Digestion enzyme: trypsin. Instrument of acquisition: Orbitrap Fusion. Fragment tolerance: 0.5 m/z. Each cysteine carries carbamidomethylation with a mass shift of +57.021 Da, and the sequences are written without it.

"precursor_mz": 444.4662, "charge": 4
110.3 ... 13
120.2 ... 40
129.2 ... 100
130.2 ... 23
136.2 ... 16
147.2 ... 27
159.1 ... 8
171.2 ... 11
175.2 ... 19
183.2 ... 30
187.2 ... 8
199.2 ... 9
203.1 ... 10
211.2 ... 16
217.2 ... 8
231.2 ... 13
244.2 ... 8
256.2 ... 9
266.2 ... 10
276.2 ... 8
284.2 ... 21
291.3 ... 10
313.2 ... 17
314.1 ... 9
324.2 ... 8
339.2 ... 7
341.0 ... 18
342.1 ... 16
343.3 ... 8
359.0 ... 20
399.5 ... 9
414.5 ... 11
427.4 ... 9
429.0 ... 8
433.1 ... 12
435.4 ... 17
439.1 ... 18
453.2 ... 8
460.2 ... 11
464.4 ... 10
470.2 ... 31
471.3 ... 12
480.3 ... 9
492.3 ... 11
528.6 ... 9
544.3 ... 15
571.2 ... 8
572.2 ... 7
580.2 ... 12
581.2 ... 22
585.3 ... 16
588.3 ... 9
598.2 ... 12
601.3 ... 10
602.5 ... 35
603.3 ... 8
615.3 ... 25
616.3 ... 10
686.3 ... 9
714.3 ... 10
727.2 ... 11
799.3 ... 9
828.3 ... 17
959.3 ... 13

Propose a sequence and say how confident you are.
QSDFKPIMTEQGEHK - confident

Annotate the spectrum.
y1 at 147.2, y2 at 284.2, y4 at 470.2, y5 at 598.2, y6 at 727.2, y7 at 828.3, y8 at 959.3, y8²⁺ at 480.3, y10²⁺ at 585.3, y1-H2O at 129.2, y2-H2O at 266.2, y4-NH3 at 453.2, b3-H2O at 313.2, b4-H2O at 460.2, b5-H2O at 588.3, b6-NH3 at 686.3, imm. H at 110.3, imm. F at 120.2, y4 isotope at 471.3